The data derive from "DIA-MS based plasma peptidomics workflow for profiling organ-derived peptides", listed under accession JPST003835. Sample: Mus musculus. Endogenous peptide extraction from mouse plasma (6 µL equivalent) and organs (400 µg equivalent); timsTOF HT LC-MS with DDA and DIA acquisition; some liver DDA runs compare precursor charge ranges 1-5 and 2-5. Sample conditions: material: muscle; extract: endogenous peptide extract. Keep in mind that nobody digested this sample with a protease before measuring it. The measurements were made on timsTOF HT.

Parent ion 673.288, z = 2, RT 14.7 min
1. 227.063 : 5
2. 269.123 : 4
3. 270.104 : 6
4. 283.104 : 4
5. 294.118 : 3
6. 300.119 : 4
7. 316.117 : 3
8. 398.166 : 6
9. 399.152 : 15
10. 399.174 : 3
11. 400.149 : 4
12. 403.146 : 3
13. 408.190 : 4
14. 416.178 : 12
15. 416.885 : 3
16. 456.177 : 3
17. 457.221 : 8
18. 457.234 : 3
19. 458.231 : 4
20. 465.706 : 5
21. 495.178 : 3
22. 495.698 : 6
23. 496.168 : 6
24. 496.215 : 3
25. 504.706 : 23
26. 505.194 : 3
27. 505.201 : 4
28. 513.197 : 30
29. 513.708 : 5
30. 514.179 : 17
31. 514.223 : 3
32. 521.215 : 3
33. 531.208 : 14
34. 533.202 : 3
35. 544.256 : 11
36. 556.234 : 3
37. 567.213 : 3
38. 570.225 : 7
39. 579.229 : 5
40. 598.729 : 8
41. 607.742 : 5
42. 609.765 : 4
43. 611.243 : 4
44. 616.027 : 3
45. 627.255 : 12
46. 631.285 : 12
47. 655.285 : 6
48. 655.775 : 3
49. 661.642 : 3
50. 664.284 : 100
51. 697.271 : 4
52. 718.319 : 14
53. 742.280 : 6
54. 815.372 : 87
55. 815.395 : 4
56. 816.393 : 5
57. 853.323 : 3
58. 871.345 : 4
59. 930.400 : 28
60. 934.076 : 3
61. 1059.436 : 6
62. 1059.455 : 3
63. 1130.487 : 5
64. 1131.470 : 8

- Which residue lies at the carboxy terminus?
  The residue is leucine or isoleucine (L/I).

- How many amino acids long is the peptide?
  Number of residues: 13.

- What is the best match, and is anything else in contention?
  QSAEDPSSSHMGI
Conf.: 0.99
Lower-ranked matches: none close

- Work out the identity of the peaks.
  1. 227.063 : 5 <?>
2. 269.123 : 4 <b3-H2O+>
3. 270.104 : 6 <b3-NH3+>
4. 283.104 : 4 <?>
5. 294.118 : 3 <?>
6. 300.119 : 4 <internal-DPS>
7. 316.117 : 3 <internal-AED>
8. 398.166 : 6 <b4-H2O+>
9. 399.152 : 15 <b4-NH3+>
10. 399.174 : 3 <?>
11. 400.149 : 4 <?>
12. 403.146 : 3 <internal-SAED>
13. 408.190 : 4 <y8++>
14. 416.178 : 12 <b4+>
15. 416.885 : 3 <?>
16. 456.177 : 3 <?>
17. 457.221 : 8 <y4+>
18. 457.234 : 3 <?>
19. 458.231 : 4 <?>
20. 465.706 : 5 <y9++>
21. 495.178 : 3 <?>
22. 495.698 : 6 <?>
23. 496.168 : 6 <?>
24. 496.215 : 3 <internal-PSSSH>
25. 504.706 : 23 <b10-H2O++>
26. 505.194 : 3 <b10-NH3++>
27. 505.201 : 4 <?>
28. 513.197 : 30 <b5-H2O+>
29. 513.708 : 5 <b10++>
30. 514.179 : 17 <b5-NH3+>
31. 514.223 : 3 <?>
32. 521.215 : 3 <y10-H2O++>
33. 531.208 : 14 <b5+>
34. 533.202 : 3 <?>
35. 544.256 : 11 <y5+>
36. 556.234 : 3 <?>
37. 567.213 : 3 <?>
38. 570.225 : 7 <b11-H2O++>
39. 579.229 : 5 <b11++>
40. 598.729 : 8 <b12-H2O++>
41. 607.742 : 5 <b12++>
42. 609.765 : 4 <?>
43. 611.243 : 4 <?>
44. 616.027 : 3 <?>
45. 627.255 : 12 <internal-PSSSHM>
46. 631.285 : 12 <y6+>
47. 655.285 : 6 <?>
48. 655.775 : 3 <?>
49. 661.642 : 3 <?>
50. 664.284 : 100 <prec-H2O++>
51. 697.271 : 4 <b7-H2O+>
52. 718.319 : 14 <y7+>
53. 742.280 : 6 <?>
54. 815.372 : 87 <y8+>
55. 815.395 : 4 <?>
56. 816.393 : 5 <?>
57. 853.323 : 3 <?>
58. 871.345 : 4 <b9-H2O+>
59. 930.400 : 28 <y9+>
60. 934.076 : 3 <?>
61. 1059.436 : 6 <y10+>
62. 1059.455 : 3 <?>
63. 1130.487 : 5 <y11+>
64. 1131.470 : 8 <?>

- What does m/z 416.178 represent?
  The peak at m/z 416.178 is the ion b4+, which here means the first 4 residues (QSAE), charge 1+.

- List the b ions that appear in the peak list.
  b4, b5, b10, b11 and b12.